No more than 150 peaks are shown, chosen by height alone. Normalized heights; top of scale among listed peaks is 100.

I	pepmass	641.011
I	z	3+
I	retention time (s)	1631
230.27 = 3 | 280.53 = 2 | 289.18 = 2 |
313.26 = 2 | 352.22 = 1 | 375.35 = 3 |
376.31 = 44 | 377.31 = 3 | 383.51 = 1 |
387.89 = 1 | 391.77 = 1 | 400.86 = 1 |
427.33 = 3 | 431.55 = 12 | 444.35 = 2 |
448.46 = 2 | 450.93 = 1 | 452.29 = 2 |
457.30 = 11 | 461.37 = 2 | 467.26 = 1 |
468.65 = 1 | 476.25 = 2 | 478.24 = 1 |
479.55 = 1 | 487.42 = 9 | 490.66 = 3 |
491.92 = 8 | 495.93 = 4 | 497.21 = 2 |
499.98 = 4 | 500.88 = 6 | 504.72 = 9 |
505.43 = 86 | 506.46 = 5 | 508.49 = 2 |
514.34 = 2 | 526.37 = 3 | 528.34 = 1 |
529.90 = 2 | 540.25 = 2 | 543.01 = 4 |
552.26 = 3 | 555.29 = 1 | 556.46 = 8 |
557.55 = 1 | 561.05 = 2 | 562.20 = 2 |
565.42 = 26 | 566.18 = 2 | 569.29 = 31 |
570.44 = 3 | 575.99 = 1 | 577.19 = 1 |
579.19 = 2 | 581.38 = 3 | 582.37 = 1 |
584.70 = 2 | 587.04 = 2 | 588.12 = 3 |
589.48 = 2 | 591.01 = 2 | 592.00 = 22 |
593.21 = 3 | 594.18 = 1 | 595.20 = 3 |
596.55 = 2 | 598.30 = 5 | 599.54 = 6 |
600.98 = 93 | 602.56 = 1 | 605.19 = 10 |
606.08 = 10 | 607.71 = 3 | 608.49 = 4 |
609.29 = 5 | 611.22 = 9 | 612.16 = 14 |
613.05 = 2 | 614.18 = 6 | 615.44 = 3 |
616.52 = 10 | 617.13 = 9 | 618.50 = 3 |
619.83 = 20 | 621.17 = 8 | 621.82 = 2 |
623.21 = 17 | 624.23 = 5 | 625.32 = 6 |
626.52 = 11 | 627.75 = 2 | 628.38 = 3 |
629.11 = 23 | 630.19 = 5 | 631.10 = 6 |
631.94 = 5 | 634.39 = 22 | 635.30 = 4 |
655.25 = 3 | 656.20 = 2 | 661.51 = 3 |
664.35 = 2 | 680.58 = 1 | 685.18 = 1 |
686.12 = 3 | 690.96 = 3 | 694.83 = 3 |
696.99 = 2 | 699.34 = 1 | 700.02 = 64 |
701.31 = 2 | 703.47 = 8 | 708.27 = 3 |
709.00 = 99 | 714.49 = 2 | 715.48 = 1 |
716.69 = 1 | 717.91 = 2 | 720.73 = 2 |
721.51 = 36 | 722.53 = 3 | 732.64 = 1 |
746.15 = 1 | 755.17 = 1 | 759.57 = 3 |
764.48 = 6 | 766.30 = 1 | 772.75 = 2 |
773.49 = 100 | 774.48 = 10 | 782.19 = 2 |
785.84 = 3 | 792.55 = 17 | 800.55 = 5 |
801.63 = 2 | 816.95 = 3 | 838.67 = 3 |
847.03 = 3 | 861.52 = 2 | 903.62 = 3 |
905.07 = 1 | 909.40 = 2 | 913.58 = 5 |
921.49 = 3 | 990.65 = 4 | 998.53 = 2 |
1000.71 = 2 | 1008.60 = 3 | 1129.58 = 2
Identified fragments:
376.31 y1
377.31 y1 13C
457.30 b6++
487.42 b2
500.88 b7++
504.72 y7++
505.43 y2
506.46 y2 13C
556.46 a3 or b8-H2O++
565.42 b8++
592.00 b9-H2O++
600.98 b9++
616.52 y3-H2O
617.13 y9-H2O++
634.39 y3
635.30 y3 13C
700.02 b11-H2O++
703.47 y4-H2O
709.00 b11++
721.51 y4
722.53 y4 13C
773.49 b12++
792.55 y5
800.55 b5
801.63 b5 13C
913.58 b6
921.49 y6
1008.60 y7
Shortlist: {"K(+229.16)EPSEISEASEEK(+229.16)": 0.85, "(+229.16)-KEPSEISEASEEK(+229.16)": 0.15}
Chemical formula: C76[13C]8H139N17[15N]2O31; Intensity explained: 61%; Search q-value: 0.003; Source protein: Histone-lysine N-methyltransferase SETD1A (SETD1A, O15047); Species: Homo sapiens; Measured neutral mass: 1920.011 Da

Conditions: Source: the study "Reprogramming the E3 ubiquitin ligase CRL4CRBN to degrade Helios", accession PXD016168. Sample species: Homo sapiens. Conditions of this sample: run type: fraction series; strain: Jurkat; material: cells; health: T-cell acute lymphoblastic leukemia cell line; time: 4 hours; tmt channels: vehicle (DMSO) x3, ALV1 1 µM, ALV2 1 µM; fraction: 21. The peptides result from digestion with trypsin. Mass spectrometer: Orbitrap Fusion Lumos. Fragmentation method: CID. Low-resolution MS/MS; allow 0.5 m/z on fragment masses.